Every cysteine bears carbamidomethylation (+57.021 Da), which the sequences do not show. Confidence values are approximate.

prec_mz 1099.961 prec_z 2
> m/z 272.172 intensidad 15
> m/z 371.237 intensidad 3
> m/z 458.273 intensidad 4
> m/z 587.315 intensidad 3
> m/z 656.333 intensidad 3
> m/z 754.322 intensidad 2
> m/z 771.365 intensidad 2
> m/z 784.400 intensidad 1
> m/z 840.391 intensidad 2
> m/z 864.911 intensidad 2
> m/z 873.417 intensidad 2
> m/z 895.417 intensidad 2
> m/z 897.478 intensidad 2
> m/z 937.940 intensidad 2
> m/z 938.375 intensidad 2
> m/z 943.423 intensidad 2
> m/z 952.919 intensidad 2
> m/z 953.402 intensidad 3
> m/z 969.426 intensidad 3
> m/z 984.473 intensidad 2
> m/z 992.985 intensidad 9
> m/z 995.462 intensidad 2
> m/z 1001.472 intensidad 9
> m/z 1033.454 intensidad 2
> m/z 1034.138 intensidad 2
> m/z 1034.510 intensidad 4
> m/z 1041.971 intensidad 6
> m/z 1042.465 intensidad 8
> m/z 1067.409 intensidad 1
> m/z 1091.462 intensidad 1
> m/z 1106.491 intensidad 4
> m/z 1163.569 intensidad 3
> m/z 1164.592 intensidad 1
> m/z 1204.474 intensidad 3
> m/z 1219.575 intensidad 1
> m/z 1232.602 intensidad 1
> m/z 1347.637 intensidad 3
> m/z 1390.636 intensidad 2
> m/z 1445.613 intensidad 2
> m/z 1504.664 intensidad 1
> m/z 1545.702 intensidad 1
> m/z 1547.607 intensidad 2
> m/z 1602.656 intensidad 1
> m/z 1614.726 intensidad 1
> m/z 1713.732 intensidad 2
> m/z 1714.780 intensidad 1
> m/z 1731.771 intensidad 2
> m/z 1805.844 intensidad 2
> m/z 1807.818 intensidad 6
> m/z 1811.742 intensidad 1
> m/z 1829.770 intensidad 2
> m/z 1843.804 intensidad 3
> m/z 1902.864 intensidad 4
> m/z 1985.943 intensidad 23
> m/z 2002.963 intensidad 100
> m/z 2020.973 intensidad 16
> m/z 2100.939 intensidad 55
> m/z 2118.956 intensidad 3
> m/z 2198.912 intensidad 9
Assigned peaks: 272.172 [y2], 371.237 [y3], 458.273 [y4], 587.315 [y5], 754.322 [y6], 784.400 [b7], 897.478 [b8], 1163.569 [b10], 1445.613 [b12], 656.333 [y6-H3PO4], 771.365 [y7-H3PO4], 938.375 [y8-H3PO4], 1067.409 [y9-H3PO4], 1204.474 [y10-H3PO4], 1602.656 [y14-H3PO4], 1843.804 [y16-H3PO4], 1232.602 [b11-H3PO4], 1347.637 [b12-H3PO4], 1829.770 [b16-H3PO4], 1091.462 [precursor-NH3 2+], 2198.912 [precursor]
Proposed peptides:
- KEIQNGNLHES[+79.9663]DS[+79.9663]ESVPR: 99%
PTMs: phosphorylation on S11 and phosphorylation on S13 | Formula: C83H137N27O39P2 | Theoretical neutral mass: 2197.9042 Da | Bonds covered: 8 of 17 | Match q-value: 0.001 | Source protein: Kinectin (KTN1, Q86UP2) | Location: 65-82 | Taxon: Homo sapiens | Order taken from the database: K1-N7, H9-E10, S11-D12, P17-R18

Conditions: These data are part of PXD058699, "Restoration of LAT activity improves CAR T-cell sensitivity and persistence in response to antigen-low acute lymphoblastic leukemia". The sample comes from Homo sapiens. Protein cleavage by trypsin. MS used: Q Exactive HF-X. Fragment m/z values are singly charged equivalents where a charge could be assigned, and as recorded otherwise.